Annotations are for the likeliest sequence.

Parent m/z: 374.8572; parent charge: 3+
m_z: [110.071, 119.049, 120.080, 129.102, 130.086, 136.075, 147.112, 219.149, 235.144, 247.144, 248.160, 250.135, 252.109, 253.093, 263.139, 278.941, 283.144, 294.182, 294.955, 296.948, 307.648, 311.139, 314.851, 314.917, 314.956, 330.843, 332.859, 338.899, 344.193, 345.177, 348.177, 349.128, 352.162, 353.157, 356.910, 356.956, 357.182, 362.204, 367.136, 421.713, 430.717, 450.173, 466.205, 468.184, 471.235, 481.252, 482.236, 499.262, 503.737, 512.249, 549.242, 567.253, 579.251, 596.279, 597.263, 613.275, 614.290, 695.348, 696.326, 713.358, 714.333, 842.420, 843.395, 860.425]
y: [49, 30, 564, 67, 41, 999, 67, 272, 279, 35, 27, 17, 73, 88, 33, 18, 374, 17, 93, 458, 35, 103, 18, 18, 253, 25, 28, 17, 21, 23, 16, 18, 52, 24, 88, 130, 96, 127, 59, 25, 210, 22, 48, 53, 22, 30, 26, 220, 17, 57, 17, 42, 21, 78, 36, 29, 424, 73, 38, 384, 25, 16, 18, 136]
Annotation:
ion	m/z
y1	147.112
y2	248.160
y3	362.204
y4	499.262
y4^2	250.135
y5	614.290
y5^2	307.648
y6	713.358
y6^2	357.182
y7	860.425
y7^2	430.717
y8^2	512.249
b2	263.139
y1-H2O	129.102
y1-NH3	130.086
y3-H2O	344.193
y3-NH3	345.177
y4-H2O	481.252
y4-NH3	482.236
y5-H2O	596.279
y5-NH3	597.263
y6-H2O	695.348
y6-NH3	696.326
y6-H2O^2	348.177
y7-H2O	842.420
y7-NH3	843.395
y7-H2O^2	421.713
y8-NH3^2	503.737
a2	235.144
FV-CO internal	219.149
FV internal	247.144
HN internal	252.109
DH internal	253.093
YF-CO internal	283.144
YF internal	311.139
VDH internal	352.162
HNT internal	353.157
DHN internal	367.136
VDHN internal	466.205
DHNT internal	468.184
H immonium	110.071
F immonium	120.080
Y immonium	136.075
Hits:
  VYFVDHNTK - 99%
PTMs: none
Theoretical neutral mass: 1121.5506 Da
Error: -0.7 ppm
Intensity explained: 80%
Backbone bonds with an ion: 8 of 8
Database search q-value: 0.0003
Order taken from the database: none

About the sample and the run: The study's record names Yarrowia lipolytica and Rhodotorula toruloides. Sample conditions: strain: IFO0880; material: cells; method: label-free data-dependent acquisition, Orbitrap Fusion Lumos. Digestion enzyme: trypsin. Fragmentation mode: HCD.